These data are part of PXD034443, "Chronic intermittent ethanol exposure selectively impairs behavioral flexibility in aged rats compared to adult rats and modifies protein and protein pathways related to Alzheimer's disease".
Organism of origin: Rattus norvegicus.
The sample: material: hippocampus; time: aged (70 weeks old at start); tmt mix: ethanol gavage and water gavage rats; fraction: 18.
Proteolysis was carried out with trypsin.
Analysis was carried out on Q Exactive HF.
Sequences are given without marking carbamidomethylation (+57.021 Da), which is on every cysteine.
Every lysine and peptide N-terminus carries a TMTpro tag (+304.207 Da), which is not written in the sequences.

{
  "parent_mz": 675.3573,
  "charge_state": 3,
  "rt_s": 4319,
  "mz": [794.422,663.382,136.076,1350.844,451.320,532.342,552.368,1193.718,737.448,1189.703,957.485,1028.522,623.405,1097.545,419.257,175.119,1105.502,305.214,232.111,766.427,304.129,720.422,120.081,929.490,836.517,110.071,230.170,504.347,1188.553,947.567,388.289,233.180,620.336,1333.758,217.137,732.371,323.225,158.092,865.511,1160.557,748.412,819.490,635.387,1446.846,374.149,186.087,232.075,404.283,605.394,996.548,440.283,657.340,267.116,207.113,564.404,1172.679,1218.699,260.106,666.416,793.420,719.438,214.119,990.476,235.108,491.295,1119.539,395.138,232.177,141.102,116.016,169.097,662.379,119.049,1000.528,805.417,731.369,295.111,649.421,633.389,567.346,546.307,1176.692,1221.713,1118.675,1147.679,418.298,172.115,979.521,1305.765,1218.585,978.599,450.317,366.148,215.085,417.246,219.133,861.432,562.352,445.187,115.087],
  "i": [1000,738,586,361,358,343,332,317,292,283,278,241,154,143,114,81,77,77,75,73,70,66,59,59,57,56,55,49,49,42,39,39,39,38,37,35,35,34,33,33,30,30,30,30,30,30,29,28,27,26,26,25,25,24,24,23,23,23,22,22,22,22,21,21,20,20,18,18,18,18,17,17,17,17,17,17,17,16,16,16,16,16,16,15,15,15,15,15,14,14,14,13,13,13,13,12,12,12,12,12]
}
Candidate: NIMMYACVNATK
Reliability: very high
Modified residues: only the fixed ones
Mass error: -2.4 ppm
Intensity explained: 68%
Backbone bonds with an ion: 11 of 11
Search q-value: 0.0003
Precursor neutral mass: 2023.050 Da
Residues whose order the peaks leave open: none
What each peak is:
mz,ion
136.076,imm(Y)
158.092,NA-CO internal
186.087,NA internal
207.113,YA-CO internal
214.119,VN internal
232.075,AC internal
232.111,CV-CO internal
235.108,YA internal
260.106,CV internal
267.116,MY-CO internal
295.111,MY internal
305.214,tag ion
366.148,MYA internal
374.149,CVN internal
395.138,YAC internal
419.257,b1
445.187,ACVN internal
451.320,y1
504.347,a2
532.342,b2
552.368,y2
605.394,y3-H2O
623.405,y3
635.387,a3
663.382,b3
719.438,y4-H2O
720.422,y4-NH3
737.448,y4
766.427,a4
794.422,b4
819.490,y5-NH3
836.517,y5
929.490,a5
957.485,b5
979.521,y6-NH3
996.548,y6
1000.528,a6
1028.522,b6
1160.557,a7
1188.553,b7